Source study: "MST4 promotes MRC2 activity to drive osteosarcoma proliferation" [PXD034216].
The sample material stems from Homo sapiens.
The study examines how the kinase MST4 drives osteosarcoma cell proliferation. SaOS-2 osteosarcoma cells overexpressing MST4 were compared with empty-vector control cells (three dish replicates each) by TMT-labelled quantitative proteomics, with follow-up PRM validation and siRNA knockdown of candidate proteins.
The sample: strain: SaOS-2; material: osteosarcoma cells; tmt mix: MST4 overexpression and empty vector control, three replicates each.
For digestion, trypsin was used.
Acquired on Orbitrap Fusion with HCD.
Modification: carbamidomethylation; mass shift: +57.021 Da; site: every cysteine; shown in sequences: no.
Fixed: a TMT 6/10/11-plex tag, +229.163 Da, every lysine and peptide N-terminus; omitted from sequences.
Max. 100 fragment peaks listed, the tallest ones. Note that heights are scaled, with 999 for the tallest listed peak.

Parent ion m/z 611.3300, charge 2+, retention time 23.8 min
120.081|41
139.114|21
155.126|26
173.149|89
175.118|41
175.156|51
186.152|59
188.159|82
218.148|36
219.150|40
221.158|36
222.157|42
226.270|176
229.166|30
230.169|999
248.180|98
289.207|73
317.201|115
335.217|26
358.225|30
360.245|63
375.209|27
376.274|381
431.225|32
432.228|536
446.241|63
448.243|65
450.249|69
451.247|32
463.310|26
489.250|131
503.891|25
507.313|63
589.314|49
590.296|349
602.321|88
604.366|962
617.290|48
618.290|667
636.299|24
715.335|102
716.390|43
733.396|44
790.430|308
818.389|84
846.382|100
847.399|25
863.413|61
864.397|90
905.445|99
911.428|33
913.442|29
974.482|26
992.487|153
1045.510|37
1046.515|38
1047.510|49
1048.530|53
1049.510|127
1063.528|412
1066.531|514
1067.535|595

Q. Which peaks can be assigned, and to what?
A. 376.274 is y1, 507.313 is y2, 604.366 is y3, 790.430 is y5, 317.201 is b1, 432.228 is b2, 489.250 is b3, 618.290 is b4, 846.382 is b6, 289.207 is a1, 590.296 is a4, 818.389 is a6, 602.321 is p-H2O++, 230.169 is tag ion

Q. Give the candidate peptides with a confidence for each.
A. SDGEPMK [confident]

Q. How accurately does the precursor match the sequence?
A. The theoretical value, m/z 611.3311, yields a relative error of -1.8 ppm.

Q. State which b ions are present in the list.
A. b1, b2, b3, b4 and b6.

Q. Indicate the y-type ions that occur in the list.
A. y1, y2, y3 and y5.

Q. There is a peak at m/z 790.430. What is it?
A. At m/z 790.430 the ion is y5, which denotes the last 5 residues (GEPMK), charge 1+.